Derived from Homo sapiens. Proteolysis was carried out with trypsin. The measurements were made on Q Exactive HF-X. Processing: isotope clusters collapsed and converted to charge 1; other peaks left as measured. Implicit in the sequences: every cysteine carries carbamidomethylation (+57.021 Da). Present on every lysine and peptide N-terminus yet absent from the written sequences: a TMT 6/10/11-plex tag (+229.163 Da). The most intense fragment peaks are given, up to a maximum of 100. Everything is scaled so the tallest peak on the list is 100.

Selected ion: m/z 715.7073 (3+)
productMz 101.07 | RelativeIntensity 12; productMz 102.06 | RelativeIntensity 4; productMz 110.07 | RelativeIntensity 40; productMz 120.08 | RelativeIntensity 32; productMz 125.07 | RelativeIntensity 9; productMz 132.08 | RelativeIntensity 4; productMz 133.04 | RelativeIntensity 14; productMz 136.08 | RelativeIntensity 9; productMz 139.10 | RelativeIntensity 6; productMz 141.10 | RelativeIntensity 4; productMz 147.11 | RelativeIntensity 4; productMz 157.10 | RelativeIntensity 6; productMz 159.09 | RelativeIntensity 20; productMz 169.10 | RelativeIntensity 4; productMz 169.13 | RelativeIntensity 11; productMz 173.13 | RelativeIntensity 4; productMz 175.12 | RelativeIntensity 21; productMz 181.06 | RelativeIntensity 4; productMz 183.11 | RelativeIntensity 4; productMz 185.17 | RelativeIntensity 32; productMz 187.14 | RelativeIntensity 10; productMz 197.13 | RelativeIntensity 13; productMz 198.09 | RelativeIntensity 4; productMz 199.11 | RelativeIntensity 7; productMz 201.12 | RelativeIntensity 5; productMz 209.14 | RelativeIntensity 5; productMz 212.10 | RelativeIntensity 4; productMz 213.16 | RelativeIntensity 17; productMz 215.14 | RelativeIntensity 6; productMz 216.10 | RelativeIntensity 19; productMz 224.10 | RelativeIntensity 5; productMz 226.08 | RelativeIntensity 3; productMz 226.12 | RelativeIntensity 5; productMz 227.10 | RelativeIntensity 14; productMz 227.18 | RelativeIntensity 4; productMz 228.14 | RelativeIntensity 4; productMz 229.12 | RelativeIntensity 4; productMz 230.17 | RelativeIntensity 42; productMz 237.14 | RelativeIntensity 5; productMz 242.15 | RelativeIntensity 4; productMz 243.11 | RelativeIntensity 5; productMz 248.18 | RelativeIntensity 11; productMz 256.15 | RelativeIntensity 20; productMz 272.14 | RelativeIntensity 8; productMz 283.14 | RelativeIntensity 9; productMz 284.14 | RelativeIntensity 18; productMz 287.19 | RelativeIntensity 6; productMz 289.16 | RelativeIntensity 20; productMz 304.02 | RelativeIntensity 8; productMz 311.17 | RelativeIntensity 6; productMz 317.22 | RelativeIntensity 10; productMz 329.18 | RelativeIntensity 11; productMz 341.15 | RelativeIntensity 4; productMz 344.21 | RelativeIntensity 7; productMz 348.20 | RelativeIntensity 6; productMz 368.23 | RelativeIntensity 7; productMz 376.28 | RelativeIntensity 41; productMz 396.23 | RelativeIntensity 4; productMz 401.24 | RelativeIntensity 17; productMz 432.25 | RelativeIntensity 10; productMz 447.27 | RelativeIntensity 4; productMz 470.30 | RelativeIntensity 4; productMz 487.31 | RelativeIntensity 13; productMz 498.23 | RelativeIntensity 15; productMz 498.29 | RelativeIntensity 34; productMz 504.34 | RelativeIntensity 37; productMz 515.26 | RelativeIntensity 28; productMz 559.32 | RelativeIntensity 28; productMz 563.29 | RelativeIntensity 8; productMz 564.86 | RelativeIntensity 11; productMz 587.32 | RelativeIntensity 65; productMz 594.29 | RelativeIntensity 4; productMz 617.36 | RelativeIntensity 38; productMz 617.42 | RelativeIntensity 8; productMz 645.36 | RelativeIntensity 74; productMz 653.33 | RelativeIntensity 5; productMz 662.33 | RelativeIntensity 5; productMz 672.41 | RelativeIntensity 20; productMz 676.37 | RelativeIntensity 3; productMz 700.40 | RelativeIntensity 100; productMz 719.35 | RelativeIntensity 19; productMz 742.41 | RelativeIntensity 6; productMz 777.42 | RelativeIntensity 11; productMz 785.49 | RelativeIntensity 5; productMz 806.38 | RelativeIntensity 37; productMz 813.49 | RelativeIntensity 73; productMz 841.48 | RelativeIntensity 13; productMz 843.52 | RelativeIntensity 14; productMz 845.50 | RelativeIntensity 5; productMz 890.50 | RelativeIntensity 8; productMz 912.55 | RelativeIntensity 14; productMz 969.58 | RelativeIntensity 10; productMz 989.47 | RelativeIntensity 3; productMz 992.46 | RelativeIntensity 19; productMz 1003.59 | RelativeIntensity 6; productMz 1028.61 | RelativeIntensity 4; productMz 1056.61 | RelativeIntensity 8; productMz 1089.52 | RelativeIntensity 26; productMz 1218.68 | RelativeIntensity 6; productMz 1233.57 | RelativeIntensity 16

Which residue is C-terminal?
That is arginine (R).

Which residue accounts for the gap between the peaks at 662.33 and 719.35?
A difference of 57.02 is observed; it matches glycine (G), residue mass 57.02.

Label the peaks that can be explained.
175.12 -> y1, 289.16 -> y2, 515.26 -> y4, 662.33 -> y5, 719.35 -> y6, 806.38 -> y7, 992.46 -> y8, 1089.52 -> y9, 1233.57 -> y11, 287.19 -> b1, 401.24 -> b2, 587.32 -> b3, 700.40 -> b4, 813.49 -> b5, 912.55 -> b6, 969.58 -> b7, 1056.61 -> b8, 272.14 -> y2-NH3, 498.23 -> y4-NH3, 559.32 -> a3, 672.41 -> a4, 785.49 -> a5, 1028.61 -> a8, 157.10 -> internal VG, 185.17 -> internal LV-CO, 199.11 -> internal PE-CO, 213.16 -> internal LV, 227.10 -> internal PE, 227.18 -> internal LL, 256.15 -> internal PW-CO, 284.14 -> internal PW, 341.15 -> internal PEN, 102.06 -> imm(E), 120.08 -> imm(F), 159.09 -> imm(W), 230.17 -> tag ion

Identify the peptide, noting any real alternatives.
GNWLLVGSPWSGFPENR
Confidence: confident
Alternative assignments: n/a

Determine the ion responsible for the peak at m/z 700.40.
m/z 700.40: b4, the first 4 residues (GNWL), charge 1+.

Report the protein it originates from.
Integrin alpha-2 (ITGA2, P17301), residues 60 to 76.

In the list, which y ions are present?
y1, y2, y4, y5, y6, y7, y8, y9 and y11.

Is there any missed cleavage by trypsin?
None.